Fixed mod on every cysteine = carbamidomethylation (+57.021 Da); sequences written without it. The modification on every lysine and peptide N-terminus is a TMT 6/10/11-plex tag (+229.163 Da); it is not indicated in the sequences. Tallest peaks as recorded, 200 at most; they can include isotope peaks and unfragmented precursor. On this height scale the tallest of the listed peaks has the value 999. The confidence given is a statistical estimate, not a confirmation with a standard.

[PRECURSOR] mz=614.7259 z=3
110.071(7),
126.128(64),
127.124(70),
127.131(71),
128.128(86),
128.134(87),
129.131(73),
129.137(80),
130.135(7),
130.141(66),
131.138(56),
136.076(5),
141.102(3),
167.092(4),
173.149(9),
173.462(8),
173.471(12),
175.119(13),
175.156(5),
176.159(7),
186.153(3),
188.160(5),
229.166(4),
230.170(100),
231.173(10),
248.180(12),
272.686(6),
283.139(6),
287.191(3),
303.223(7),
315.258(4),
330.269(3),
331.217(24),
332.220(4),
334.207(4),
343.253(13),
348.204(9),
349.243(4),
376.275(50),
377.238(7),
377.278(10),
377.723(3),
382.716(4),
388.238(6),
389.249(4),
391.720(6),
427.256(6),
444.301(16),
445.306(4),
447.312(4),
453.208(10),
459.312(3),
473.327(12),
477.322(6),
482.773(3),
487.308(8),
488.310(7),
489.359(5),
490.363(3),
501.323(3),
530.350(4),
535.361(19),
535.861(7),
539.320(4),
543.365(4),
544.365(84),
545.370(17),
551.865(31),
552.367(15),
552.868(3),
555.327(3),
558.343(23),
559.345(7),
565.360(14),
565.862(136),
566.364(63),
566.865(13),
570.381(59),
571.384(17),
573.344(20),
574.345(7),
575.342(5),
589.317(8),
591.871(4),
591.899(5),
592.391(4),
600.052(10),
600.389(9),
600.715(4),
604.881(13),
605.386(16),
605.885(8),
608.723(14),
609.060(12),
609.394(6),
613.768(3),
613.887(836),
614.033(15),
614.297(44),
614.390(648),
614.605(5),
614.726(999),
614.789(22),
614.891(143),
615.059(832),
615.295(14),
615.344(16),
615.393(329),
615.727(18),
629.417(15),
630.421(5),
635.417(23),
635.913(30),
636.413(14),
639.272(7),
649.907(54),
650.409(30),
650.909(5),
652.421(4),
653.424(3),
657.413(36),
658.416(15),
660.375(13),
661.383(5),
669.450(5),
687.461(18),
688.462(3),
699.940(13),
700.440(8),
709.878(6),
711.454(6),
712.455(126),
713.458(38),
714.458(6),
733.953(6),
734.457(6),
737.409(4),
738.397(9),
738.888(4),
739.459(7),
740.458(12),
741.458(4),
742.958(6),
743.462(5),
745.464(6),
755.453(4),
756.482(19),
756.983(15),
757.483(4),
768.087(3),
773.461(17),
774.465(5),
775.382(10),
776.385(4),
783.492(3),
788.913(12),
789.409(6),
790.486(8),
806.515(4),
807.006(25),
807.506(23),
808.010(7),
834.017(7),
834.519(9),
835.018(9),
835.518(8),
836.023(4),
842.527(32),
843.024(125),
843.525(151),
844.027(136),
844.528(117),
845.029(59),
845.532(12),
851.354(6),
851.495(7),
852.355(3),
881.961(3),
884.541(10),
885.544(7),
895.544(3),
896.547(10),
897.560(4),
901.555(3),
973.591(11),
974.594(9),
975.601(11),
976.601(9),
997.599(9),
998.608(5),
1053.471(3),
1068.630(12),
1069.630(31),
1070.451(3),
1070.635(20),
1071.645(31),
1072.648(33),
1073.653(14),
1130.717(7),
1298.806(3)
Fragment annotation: y1 +K = 376.275; y2 +A = 447.312; y3 +P = 544.365; y3^2 = 272.686; y5 +PA = 712.455; y6^2 +K = 535.361; y7^2 +L = 591.899; y8^2 +S = 635.417; y9^2 +E = 699.940; y10^2 +L = 756.482; b1 +T = 331.217; b2 +L = 444.301; b3 +E = 573.344; b4 +S = 660.375; b5 +L = 773.461; b6 +K = 1130.717; b6^2 = 565.862; b8 +PA = 1298.806; b8^2 = 649.907; b10^2 +PA = 733.953; b5-H2O = 755.453; b7-H2O^2 = 605.386; a1 = 303.223; a5 = 745.464; p-H2O^3 = 608.723; p^3 = 614.726; tag ion = 230.170; tag reporter = 126.128; tag reporter = 127.124; tag reporter = 127.131; tag reporter = 128.128; tag reporter = 128.134; tag reporter = 129.131; tag reporter = 129.137; tag reporter = 130.135; tag reporter = 130.141; tag reporter = 131.138; tag ion iso1 = 231.173; b1 iso1 = 332.220; y1 iso1 = 377.278; b2 iso1 = 445.306; y6^2 iso1 = 535.861; y3 iso1 = 545.370; b6^2 iso1 = 566.364; b6^2 iso2 = 566.865; b3 iso1 = 574.345; b7-H2O^2 iso1 = 605.885; p-H2O^3 iso1 = 609.060; p-H2O^3 iso2 = 609.394; p^3 iso1 = 615.059; p^3 iso2 = 615.393; p^3 iso3 = 615.727; y8^2 iso1 = 635.913; y8^2 iso2 = 636.413; b8^2 iso1 = 650.409; b8^2 iso2 = 650.909; b4 iso1 = 661.383; y9^2 iso1 = 700.440; y5 iso1 = 713.458; y5 iso2 = 714.458; b10^2 iso1 = 734.457; y10^2 iso1 = 756.983; y10^2 iso2 = 757.483; b5 iso1 = 774.465
Putative IDs:
- TLESLKPAPAK, 0.99
PTMs: only the fixed ones
Elemental formula: C76[13C]12H151N16[15N]3O22
Error: -2.0 ppm
Matched intensity: 54%
Backbone bonds with an ion: 9 of 10
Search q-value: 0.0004
Protein: Meiotic expression up-regulated protein 6 PH domain-containing protein (CTHT_0073550, G0SHV9)
Species: Chaetomium thermophilum
Measured neutral mass: 1841.156 Da
Residues the ladder does not order: P7-A8
Likely co-fragmented peptide: LTNVPPK (2+, m/z 613.90): y2 = 473.327; b3 = 558.343; y3 = 570.381; b4 = 657.413; y4 = 669.450; y5 = 783.492; y6 = 884.541

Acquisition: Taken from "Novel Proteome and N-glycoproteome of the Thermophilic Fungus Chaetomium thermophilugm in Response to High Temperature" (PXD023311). The analysed material came from Thermochaetoides thermophila. The sample: strain: CGMCC 3.17990; material: mycelium; medium: CCM medium; time: 3 days growth; temperature: 30, 50 and 55 °C mixed in one TMT set; fraction: 2. Proteins were proteolysed with trypsin. Measured on Q Exactive Plus (HCD).